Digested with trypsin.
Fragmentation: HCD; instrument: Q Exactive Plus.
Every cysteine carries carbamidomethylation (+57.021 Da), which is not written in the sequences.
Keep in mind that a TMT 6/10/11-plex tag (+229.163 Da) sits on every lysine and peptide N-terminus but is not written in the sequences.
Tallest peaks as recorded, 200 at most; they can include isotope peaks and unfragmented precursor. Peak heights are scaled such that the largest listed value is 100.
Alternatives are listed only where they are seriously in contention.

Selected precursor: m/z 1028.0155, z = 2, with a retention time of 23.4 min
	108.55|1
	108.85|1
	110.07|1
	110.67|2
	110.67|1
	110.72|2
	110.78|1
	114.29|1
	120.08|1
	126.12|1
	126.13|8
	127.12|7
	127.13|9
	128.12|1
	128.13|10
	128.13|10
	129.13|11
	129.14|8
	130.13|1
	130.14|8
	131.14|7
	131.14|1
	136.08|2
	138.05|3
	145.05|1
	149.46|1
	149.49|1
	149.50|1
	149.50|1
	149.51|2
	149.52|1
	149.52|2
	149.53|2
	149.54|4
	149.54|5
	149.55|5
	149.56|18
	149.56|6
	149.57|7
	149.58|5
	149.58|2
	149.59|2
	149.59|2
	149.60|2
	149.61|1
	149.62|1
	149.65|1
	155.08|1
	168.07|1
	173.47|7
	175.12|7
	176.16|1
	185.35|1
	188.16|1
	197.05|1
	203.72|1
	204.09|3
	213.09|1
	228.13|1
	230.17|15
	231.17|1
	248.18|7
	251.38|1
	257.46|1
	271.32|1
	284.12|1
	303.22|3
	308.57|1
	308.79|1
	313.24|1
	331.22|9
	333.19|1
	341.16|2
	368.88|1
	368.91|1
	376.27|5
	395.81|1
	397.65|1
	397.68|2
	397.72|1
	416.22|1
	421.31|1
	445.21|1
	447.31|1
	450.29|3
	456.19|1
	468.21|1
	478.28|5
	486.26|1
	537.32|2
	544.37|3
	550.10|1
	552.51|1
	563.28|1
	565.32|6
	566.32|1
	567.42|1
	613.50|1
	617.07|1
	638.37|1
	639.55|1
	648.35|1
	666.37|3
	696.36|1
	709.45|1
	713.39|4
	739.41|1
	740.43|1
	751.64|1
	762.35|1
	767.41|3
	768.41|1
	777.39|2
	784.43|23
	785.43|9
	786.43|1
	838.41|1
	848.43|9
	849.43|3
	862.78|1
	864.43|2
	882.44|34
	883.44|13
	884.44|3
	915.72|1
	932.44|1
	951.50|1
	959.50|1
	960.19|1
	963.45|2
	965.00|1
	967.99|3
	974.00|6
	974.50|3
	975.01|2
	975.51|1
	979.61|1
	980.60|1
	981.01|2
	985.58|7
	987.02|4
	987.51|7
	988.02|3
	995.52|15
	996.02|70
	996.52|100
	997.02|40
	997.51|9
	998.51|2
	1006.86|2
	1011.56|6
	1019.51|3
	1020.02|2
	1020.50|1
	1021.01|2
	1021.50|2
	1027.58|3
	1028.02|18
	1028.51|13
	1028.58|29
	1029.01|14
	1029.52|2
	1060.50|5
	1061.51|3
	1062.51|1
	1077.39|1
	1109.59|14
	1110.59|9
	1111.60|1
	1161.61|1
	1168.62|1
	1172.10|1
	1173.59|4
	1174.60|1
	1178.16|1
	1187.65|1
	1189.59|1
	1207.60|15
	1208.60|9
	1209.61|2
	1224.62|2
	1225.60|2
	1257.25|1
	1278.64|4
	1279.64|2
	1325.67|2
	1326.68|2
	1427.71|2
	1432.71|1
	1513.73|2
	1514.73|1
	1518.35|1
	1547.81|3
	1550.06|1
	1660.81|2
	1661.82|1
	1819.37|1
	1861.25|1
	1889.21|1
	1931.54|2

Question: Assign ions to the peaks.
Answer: precursor-CH4SO++ isotope = 996.52; precursor-CH4SO++ = 996.02; precursor-CH4SO++ 2nd isotope = 997.02; b6 = 882.44; y8-CH4SO = 784.43; precursor++ = 1028.02; b9 = 1207.60; whole tag = 230.17; b7 = 995.52; precursor++ 2nd isotope = 1029.01; y11-CH4SO = 1109.59; b6 isotope = 883.44; precursor++ isotope = 1028.51; reporter ion = 129.13; reporter ion = 128.13; reporter ion = 128.13; b9 isotope = 1208.60; reporter ion = 127.13; precursor-CH4SO++ 3rd isotope = 997.51; y8-CH4SO isotope = 785.43; y8 = 848.43; b1 = 331.22; y11-CH4SO isotope = 1110.59; reporter ion = 130.14; reporter ion = 129.14; reporter ion = 126.13; reporter ion = 127.12; reporter ion = 131.14; y1 = 175.12; b3 = 565.32; y10 = 1060.50; b2 = 478.28; b10 = 1278.64; y7-CH4SO = 713.39; y11 = 1173.59; b6 2nd isotope = 884.44; y10 isotope = 1061.51; b4 = 666.37; a2 = 450.29; b5 = 767.41; y8 isotope = 849.43; a1 = 303.22; y13-CH4SO = 1325.67; b10 isotope = 1279.64; b9 2nd isotope = 1209.61; y12-CH4SO = 1224.62; b6-H2O = 864.43; a3 = 537.32; y13-CH4SO isotope = 1326.68; y16-CH4SO = 1660.81; y7 = 777.39; precursor++ 3rd isotope = 1029.52; y9 = 963.45; b9-H2O = 1189.59; b4-H2O = 648.35; y11-CH4SO 2nd isotope = 1111.60; internal-PSIM(+15.99) = 445.21; reporter ion = 131.14; internal-PDA = 284.12; b5 isotope = 768.41; y3 = 333.19; y16-CH4SO isotope = 1661.82; reporter ion = 130.13; y11 isotope = 1174.60; y10 2nd isotope = 1062.51; whole tag isotope = 231.17; internal-PDAPS = 468.21; a4 = 638.37; b3 isotope = 566.32; imm. F = 120.08; y4-CH4SO = 416.22; reporter ion = 126.12; reporter ion = 128.12

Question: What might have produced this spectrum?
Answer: TFSTTDLPDAPSIM(+15.99)SAR
Confidence: 0.99
Not ruled out: nothing close

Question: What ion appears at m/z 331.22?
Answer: Peak m/z 331.22 -> b1: the first residue (T), charge 1+.

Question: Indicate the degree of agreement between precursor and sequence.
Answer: m/z (calc) = 1028.0169; error = -1.4 ppm.